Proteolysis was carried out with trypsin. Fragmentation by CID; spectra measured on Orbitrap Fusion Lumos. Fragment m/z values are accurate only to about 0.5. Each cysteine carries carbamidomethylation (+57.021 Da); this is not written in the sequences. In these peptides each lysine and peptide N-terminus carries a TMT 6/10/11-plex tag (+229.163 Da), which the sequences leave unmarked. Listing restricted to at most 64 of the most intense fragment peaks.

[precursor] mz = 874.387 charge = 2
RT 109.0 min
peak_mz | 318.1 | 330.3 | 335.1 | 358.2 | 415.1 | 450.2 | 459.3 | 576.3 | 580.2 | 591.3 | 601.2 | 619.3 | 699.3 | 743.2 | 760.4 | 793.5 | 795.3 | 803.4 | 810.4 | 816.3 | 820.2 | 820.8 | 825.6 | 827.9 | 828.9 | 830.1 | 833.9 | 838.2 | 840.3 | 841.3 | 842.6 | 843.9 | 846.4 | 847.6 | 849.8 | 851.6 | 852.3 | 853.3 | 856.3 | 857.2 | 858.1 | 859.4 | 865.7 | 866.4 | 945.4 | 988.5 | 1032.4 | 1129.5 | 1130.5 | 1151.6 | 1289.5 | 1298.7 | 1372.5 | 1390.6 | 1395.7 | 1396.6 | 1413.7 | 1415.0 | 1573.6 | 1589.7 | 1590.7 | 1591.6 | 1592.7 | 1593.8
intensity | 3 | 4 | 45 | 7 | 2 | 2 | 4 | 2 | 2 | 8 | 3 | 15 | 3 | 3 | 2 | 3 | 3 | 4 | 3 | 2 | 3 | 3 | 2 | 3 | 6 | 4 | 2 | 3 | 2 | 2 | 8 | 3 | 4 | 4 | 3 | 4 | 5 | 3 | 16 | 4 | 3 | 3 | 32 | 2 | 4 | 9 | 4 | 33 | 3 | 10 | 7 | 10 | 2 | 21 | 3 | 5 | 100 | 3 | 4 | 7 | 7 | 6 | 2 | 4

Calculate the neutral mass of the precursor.
Using (m/z − 1.00728) × 2, the mass is 1746.759 Da.

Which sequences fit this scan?
QTCPSANYFDCR (99%)

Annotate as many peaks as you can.
mz,ion
318.1,y2-NH3
330.3,a1
335.1,y2
358.2,b1
450.2,y3
459.3,b2
580.2,y4-NH3
591.3,a3
619.3,b3
699.3,b4-NH3
760.4,y5
803.4,b5
856.3,y6-H2O or b6-H2O
865.7,prec-H2O++
945.4,y7
988.5,b7
1032.4,y8
1129.5,y9
1130.5,y9 isotope
1151.6,b8
1289.5,y10
1298.7,b9
1372.5,y11-H2O
1390.6,y11
1395.7,b10-H2O
1396.6,b10-NH3
1413.7,b10
1573.6,b11

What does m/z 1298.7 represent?
m/z 1298.7 corresponds to b9, i.e. the first 9 residues (QTCPSANYF), charge 1+.

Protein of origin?
Proteasome subunit alpha type-1 (Psma1, P18420), residues 146 to 157.

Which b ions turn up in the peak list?
b1, b2, b3, b5, b7, b8, b9, b10 and b11.

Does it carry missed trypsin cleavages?
No, none.